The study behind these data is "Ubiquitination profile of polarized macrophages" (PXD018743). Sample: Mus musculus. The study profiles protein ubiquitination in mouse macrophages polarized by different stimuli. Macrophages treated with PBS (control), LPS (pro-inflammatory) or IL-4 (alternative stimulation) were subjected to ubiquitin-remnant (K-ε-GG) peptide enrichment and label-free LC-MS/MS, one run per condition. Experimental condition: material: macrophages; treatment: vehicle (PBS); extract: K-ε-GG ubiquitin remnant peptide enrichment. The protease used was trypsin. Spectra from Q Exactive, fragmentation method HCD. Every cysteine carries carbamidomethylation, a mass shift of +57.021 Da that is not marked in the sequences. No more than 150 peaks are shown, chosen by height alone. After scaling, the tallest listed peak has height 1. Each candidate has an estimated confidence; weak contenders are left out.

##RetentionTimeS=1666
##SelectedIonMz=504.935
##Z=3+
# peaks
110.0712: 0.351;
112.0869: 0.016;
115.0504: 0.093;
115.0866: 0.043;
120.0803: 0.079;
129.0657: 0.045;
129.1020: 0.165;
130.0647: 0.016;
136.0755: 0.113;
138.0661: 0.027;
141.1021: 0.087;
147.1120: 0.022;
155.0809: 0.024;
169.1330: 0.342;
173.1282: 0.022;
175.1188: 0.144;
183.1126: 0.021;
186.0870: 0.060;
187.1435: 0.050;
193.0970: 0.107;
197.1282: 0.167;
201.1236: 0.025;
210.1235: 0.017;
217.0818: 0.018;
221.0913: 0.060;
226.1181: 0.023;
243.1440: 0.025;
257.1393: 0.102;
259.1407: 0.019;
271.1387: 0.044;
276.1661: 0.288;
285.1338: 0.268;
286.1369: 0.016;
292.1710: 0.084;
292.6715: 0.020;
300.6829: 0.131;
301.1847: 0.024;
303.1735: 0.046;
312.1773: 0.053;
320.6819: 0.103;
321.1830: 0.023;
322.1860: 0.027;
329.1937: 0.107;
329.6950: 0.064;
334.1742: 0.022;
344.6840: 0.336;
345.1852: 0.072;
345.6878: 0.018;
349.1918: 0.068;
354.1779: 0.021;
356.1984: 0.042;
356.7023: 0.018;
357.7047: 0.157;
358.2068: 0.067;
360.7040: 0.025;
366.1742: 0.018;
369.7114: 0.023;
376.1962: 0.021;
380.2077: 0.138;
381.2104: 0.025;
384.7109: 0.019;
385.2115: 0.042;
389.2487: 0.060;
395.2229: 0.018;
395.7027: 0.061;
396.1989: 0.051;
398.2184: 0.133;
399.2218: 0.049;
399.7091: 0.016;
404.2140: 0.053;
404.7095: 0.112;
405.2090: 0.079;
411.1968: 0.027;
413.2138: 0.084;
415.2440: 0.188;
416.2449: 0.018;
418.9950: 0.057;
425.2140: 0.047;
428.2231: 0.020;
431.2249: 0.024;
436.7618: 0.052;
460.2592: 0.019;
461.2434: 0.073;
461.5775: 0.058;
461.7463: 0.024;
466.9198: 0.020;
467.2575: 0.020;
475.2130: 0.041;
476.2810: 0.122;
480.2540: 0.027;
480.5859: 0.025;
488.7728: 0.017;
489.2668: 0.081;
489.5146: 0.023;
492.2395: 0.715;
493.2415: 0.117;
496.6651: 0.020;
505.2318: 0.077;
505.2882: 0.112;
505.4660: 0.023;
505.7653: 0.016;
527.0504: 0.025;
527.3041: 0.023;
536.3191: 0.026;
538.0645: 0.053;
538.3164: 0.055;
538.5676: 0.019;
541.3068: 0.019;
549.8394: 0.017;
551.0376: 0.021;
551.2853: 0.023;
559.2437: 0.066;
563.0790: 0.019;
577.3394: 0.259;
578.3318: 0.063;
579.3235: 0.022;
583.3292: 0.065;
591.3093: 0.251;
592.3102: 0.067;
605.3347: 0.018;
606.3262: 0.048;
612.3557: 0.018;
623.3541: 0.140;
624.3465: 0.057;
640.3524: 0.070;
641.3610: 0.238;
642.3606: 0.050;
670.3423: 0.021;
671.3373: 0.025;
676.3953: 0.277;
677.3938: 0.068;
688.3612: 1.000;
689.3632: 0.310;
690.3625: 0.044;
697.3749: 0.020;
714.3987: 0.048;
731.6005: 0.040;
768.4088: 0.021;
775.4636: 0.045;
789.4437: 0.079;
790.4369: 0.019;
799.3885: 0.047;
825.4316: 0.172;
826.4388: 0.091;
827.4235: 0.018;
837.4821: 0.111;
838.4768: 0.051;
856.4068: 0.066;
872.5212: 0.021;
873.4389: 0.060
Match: HFLK(gg)GQPVSETR (firm)
Theoretical neutral mass: 1511.7845 Da
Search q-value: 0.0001
Source protein: Threonylcarbamoyladenosine tRNA methylthiotransferase (Cdkal1, Q91WE6)
Location: 484-495
Protein's organism: Mus musculus
Precursor neutral mass: 1511.783 Da
Stretches of unproven order: H1-F2, S9-E10
Annotation: 175.1188 [y1 +R]; 276.1661 [y2 +T]; 492.2395 [y4 +SE]; 591.3093 [y5 +V]; 688.3612 [y6 +P]; 344.6840 [y6++]; 873.4389 [y8 +GQ]; 285.1338 [b2 +HF]; 398.2184 [b3 +L]; 640.3524 [b4 +K(gg)]; 320.6819 [b4++]; 697.3749 [b5 +G]; 349.1918 [b5++]; 825.4316 [b6 +Q]; 259.1407 [y2-NH3]; 475.2130 [y4-NH3]; 671.3373 [y6-NH3]; 799.3885 [y7-NH3]; 399.7091 [y7-H2O++]; 856.4068 [y8-NH3]; 428.2231 [y8-H2O++]; 606.3262 [y10-NH3++]; 380.2077 [b3-H2O]; 404.2140 [b6-H2O++]; 404.7095 [b6-NH3++]; 257.1393 [a2]; 612.3557 [a4]; 169.1330 [internal PV-CO]; 186.0870 [internal GQ]; 197.1282 [internal PV]; 217.0818 [internal SE]; 226.1181 [internal QP]; 541.3068 [internal LK(gg)GQ]; 110.0712 [imm(H)]; 112.0869 [imm(R-NH3)]; 120.0803 [imm(F)]; 286.1369 [b2 M+1]; 321.1830 [b4++ M+1]; 345.1852 [y6++ M+1]; 345.6878 [y6++ M+2]; 381.2104 [b3-H2O M+1]; 399.2218 [b3 M+1]; 405.2090 [b6-NH3++ M+1]; 493.2415 [y4 M+1]; 592.3102 [y5 M+1]; 689.3632 [y6 M+1]; 690.3625 [y6 M+2]; 826.4388 [b6 M+1]